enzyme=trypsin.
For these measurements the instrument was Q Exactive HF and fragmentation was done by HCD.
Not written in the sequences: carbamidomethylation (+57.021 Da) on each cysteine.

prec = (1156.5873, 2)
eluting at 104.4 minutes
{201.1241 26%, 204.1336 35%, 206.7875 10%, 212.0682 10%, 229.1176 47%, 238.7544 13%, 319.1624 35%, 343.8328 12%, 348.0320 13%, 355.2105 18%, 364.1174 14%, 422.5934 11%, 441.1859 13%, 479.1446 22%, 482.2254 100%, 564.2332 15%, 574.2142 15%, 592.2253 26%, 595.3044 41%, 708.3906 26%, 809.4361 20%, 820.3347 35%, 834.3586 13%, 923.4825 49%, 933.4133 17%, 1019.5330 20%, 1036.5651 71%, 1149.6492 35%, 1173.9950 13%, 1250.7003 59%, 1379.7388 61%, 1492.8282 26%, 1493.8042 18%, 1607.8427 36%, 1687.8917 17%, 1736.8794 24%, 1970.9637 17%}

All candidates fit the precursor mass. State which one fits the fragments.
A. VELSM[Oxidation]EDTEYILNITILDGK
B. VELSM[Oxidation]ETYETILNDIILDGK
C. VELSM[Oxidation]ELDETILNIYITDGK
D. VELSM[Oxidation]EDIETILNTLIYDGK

Candidate D. Number of matched b and y ions: 8 for A, 6 for B, 13 for C and 18 for D.

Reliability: confident, 99%
Fragment ions:
a2: 201.1241
y2: 204.1336
b2: 229.1176
y3: 319.1624
internal SM[Oxidation]E: 364.1174
internal SM[Oxidation]ED: 479.1446
y4: 482.2254
y5: 595.3044
y6: 708.3906
y7: 809.4361
b7: 820.3347
y8: 923.4825
b8: 933.4133
y9-NH3: 1019.5330
y9: 1036.5651
y10: 1149.6492
y11: 1250.7003
y12: 1379.7388
y13: 1492.8282
y14: 1607.8427
y15: 1736.8794
y17: 1970.9637